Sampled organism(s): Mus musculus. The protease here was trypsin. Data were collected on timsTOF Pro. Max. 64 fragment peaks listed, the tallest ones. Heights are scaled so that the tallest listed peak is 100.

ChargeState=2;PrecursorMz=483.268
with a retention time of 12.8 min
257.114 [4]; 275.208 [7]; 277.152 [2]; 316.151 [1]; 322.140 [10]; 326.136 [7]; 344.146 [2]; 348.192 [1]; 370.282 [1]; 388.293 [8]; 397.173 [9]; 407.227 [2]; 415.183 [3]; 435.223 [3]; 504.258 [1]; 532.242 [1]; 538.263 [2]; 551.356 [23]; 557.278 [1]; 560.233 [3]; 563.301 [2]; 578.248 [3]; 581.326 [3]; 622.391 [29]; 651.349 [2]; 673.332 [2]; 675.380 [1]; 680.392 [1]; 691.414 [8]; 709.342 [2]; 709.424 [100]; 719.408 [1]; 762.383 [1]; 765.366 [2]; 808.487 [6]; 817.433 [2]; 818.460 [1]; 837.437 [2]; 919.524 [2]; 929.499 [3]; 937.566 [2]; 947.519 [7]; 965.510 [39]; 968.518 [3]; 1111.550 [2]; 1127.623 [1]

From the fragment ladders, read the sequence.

Precursor neutral mass is 964.521 Da (m/z 483.268, charge state 2+).

Take water plus a proton (19.018) as the start and read the y series from the C-terminus:
y2 275.208: +256.190 = perhaps K + K
y3 388.293: +113.085 = L/I
y4 551.356: +163.063 = Y
y5 622.391: +71.035 = A
y6 709.424: +87.033 = S
y7 808.487: +99.063 = V
Subtracting the last y ion from MH+: 157.04 = E with the terminal +27.99

b ladder, read from the N-terminal end, beginning with a proton (1.007):
b2 257.114: +256.107 = perhaps Q + Q
b3 344.146: +87.032 = S
b4 415.183: +71.037 = A
b5 578.248: +163.065 = Y
Interval from the last b ion to the full peptide (MH+ less H2O): 369.27 = a stretch that the mass alone does not identify

These singly charged ions give only part of the sequence: [Formyl]-EVSAYL(256.190 Da). Read L as L or I.

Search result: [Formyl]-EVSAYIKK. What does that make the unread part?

256.190: KK, 256.190 by calculation
Its calculated mass is 964.523 Da, and the precursor gives 964.521.

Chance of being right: 0.85
Fragment matches: b_2 (257.11); y_2 (275.21); a_3 (316.15); int SAY (322.14); b_3-18 (326.14); b_3 (344.15); int AYI (348.19); y_3-18 (370.28); y_3 (388.29); b_4-18 (397.17); b_4 (415.18); int SAYI (435.22); y_4 (551.36); b_5-18 (560.23); b_5 (578.25); y_5 (622.39); y_6-18 (691.41); y_6 (709.42); y_7 (808.49)